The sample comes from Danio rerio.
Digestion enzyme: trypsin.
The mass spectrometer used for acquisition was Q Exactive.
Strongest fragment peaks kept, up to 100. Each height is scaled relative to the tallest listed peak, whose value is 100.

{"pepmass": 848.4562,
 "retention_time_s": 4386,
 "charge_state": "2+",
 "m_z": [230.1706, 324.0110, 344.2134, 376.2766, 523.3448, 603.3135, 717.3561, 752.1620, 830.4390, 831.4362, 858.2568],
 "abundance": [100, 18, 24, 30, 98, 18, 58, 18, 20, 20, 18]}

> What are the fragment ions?
376.2766 (y1); 523.3448 (y2); 344.2134 (b1); 603.3135 (b3); 717.3561 (b4); 830.4390 (b5); 230.1706 (whole tag); 831.4362 (b5 M+1)

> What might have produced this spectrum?
(+229.16)-NMQNLVEDFK(+229.16)
How sure: high, 99%